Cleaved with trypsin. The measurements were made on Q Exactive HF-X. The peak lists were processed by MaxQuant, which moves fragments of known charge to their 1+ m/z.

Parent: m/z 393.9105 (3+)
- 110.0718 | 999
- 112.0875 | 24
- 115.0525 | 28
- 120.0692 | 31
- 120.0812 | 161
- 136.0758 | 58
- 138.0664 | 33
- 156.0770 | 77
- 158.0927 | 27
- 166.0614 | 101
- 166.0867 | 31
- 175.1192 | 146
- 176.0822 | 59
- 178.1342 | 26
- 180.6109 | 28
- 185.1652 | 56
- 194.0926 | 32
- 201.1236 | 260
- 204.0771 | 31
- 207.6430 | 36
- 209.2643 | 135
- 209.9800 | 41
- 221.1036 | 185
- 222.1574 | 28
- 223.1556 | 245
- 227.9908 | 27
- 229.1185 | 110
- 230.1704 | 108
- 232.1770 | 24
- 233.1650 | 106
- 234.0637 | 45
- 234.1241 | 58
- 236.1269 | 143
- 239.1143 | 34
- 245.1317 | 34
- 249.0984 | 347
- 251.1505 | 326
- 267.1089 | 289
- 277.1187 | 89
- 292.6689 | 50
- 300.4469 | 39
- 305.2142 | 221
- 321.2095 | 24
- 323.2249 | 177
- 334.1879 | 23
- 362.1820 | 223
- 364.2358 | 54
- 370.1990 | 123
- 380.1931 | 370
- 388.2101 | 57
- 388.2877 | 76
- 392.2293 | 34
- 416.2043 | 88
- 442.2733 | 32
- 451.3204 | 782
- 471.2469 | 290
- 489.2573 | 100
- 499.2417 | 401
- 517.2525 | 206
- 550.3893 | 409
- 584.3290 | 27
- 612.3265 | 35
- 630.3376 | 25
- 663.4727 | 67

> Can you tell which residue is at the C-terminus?
Lysine, written K.

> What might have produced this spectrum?
#1 EHLHIVK[TMTpro] [98%]

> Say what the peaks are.
- 451.32: y1
- 550.39: y2
- 663.47: y3
- 267.11: b2
- 380.19: b3
- 517.25: b4
- 630.34: b5
- 249.10: b2-H2O
- 362.18: b3-H2O
- 499.24: b4-H2O
- 612.33: b5-H2O
- 239.11: a2
- 489.26: a4
- 223.16: internal HL-CO
- 251.15: internal HL
- 364.24: internal LHI
- 388.21: internal HLH
- 110.07: imm(H)
- 305.21: whole tag

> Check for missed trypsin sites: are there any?
No, none.

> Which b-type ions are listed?
b2, b3, b4 and b5.